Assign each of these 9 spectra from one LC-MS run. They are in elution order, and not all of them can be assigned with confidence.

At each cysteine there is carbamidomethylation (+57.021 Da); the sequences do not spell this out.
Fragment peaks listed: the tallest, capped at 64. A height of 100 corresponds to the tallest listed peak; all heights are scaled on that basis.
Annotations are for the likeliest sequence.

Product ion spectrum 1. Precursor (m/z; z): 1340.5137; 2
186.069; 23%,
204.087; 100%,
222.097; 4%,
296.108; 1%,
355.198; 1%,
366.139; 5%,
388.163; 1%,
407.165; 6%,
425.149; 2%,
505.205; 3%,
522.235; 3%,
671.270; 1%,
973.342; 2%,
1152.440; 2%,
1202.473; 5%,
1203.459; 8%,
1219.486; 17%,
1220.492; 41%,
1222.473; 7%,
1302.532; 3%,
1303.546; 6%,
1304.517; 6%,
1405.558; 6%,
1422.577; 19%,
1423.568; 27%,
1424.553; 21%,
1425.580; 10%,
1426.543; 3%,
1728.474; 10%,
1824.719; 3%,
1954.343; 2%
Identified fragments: nothing assigned
Best candidate: no reliable match

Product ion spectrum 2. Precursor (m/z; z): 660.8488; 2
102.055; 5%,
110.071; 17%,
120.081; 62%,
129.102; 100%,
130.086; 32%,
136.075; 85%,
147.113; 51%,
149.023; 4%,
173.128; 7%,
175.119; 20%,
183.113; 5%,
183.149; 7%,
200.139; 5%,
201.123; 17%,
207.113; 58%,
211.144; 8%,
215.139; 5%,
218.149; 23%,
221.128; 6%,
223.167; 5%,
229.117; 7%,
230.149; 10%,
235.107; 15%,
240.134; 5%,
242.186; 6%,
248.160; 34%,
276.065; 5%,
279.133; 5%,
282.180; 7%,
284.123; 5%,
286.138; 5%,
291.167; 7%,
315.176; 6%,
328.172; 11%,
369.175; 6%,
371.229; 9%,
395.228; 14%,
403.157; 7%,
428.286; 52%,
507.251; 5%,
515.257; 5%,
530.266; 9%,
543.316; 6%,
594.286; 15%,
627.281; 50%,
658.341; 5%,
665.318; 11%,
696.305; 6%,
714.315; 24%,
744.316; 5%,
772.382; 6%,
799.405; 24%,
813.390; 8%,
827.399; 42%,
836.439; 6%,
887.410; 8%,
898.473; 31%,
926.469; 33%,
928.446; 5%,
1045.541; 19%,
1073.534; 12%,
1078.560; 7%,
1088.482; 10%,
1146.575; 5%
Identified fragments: nothing assigned
Best candidate: no reliable match
Some peaks fit a peptide that may have been co-isolated: AYSNDNDDPLAK, 2+, precursor 661.79. Ions: 147.113 is y1; 218.149 is y2; 235.107 is b2; 428.286 is y4; 543.316 is y5; 658.341 is y6; 772.382 is y7; 887.410 is y8; 1088.482 is y10

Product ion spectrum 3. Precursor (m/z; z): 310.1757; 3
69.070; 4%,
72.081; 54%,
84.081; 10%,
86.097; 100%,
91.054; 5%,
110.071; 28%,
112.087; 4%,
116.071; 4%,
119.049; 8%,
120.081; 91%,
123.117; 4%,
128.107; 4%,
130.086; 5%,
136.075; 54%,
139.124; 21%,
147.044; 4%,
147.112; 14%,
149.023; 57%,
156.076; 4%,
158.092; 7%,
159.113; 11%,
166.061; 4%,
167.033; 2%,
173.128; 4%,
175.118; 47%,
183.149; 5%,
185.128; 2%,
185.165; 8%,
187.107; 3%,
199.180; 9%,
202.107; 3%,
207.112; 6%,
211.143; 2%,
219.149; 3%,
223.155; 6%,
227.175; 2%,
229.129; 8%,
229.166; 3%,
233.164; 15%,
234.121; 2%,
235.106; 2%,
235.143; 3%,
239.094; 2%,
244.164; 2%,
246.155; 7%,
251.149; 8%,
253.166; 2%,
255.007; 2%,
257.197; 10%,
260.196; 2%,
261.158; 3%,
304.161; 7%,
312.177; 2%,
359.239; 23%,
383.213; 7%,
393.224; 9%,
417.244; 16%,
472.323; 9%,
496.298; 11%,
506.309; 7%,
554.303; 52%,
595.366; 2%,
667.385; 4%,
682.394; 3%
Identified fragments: nothing assigned
Best candidate: unidentified

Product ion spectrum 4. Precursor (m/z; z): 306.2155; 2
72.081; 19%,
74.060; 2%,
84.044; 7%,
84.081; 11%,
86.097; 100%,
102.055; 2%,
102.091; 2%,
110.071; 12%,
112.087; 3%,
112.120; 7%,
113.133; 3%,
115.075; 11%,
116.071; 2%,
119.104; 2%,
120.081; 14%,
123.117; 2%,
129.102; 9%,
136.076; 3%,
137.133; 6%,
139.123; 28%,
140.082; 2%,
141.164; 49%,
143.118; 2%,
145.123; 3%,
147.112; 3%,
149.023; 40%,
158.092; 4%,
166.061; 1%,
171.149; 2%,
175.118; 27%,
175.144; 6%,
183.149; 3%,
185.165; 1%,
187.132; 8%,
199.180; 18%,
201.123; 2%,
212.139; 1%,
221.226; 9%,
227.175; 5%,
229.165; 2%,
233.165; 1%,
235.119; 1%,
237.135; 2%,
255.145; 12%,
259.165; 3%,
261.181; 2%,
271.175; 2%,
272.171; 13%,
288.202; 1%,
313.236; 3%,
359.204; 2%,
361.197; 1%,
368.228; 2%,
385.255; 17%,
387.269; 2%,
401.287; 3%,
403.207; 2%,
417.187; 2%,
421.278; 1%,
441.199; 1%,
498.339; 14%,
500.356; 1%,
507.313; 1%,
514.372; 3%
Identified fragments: nothing assigned
Best candidate: none found

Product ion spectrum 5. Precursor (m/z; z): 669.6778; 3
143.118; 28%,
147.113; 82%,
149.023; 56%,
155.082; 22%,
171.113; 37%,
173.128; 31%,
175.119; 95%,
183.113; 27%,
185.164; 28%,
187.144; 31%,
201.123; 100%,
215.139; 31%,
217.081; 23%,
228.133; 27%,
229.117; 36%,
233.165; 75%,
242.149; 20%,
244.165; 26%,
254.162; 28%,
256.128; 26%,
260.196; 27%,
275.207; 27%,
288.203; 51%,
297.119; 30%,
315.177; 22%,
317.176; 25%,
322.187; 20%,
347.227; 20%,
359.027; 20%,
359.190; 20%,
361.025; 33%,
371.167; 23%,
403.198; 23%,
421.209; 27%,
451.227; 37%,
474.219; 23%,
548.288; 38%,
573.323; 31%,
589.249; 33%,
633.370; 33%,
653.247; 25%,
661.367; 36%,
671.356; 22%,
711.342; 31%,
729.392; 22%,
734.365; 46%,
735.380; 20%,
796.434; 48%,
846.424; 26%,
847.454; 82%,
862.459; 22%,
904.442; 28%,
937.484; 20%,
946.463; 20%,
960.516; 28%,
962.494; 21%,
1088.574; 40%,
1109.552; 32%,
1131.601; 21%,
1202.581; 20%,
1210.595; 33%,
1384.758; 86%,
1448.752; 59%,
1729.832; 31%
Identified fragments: nothing assigned
Best candidate: unidentified

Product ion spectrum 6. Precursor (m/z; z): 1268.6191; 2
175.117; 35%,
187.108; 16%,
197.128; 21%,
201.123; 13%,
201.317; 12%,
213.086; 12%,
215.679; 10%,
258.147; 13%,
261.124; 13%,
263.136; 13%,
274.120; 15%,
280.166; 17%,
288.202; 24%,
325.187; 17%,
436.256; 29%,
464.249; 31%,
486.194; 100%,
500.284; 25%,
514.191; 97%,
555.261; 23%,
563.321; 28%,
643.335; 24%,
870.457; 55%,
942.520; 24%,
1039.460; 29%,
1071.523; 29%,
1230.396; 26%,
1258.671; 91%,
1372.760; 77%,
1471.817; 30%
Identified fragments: nothing assigned
Best candidate: unknown

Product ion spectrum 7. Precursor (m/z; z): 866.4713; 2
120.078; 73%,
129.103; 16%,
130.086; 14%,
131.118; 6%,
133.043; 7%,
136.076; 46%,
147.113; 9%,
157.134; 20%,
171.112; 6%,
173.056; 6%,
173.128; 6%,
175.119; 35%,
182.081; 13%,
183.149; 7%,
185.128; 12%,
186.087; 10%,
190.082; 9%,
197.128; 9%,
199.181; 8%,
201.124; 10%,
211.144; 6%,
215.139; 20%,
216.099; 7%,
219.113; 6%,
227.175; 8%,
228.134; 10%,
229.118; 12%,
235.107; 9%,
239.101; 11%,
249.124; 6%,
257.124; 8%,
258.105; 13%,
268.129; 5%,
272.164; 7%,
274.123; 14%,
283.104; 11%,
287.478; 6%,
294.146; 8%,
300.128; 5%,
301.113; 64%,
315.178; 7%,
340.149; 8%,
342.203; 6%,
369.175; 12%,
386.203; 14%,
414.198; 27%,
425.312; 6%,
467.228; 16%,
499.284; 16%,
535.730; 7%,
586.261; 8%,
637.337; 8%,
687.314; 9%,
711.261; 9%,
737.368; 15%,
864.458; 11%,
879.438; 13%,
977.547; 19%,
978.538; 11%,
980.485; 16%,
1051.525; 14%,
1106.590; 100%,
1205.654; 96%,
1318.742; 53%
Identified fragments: nothing assigned
Best candidate: no confident match

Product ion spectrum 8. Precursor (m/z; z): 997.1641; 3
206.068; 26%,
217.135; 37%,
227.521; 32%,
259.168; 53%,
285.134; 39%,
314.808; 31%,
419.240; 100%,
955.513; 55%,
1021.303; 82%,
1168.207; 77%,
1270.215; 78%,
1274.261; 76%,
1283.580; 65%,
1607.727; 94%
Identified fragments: nothing assigned
Best candidate: no reliable match

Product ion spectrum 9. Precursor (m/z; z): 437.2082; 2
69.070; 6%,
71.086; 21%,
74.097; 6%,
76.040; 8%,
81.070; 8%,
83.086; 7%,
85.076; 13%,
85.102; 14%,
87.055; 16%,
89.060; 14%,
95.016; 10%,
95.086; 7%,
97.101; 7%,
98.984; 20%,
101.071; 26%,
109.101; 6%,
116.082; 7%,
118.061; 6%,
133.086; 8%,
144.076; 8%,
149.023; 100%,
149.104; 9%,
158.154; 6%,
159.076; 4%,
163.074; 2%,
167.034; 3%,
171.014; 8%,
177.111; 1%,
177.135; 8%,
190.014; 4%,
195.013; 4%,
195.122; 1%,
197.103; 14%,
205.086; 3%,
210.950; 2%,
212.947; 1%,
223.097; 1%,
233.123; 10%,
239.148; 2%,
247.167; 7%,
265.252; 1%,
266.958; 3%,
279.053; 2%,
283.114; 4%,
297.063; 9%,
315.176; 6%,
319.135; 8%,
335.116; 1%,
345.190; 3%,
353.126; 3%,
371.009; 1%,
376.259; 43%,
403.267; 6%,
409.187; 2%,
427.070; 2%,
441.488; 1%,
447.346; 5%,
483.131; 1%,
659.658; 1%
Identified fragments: nothing assigned
Best candidate: no reliable match

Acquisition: Sampled organism(s): Schistosoma mansoni. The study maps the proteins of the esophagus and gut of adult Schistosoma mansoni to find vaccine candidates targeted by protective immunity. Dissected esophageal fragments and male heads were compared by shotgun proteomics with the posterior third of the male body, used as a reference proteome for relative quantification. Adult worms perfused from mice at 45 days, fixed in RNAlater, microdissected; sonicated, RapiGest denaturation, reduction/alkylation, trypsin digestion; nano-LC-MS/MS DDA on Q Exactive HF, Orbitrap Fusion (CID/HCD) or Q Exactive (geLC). Experimental condition: material: male head; time: adult, 45 days after mouse infection; sex: male. Protease: trypsin.